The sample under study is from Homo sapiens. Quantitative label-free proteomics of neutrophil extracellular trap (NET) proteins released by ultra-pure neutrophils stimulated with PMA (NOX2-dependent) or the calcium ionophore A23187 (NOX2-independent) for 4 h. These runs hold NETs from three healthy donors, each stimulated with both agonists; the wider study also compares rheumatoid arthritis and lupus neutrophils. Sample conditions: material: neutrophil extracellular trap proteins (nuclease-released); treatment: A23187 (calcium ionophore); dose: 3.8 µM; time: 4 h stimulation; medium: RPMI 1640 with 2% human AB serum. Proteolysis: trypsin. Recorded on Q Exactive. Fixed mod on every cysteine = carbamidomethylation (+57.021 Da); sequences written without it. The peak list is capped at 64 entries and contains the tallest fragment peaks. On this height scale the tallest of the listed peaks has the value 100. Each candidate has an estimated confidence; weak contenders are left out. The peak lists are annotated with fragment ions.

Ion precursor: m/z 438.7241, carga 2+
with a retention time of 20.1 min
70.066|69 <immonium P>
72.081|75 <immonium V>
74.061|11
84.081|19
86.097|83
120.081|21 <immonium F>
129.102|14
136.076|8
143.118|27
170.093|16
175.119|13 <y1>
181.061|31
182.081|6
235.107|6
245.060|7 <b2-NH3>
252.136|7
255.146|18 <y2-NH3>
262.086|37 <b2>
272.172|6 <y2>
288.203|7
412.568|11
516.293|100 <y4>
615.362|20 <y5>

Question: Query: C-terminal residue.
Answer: R = arginine.

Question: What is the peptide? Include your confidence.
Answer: NM[Oxidation]VPFPR
Conf.: secure

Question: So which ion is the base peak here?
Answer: That peak, m/z 516.293, is y4: the last 4 residues (PFPR), charge 1+.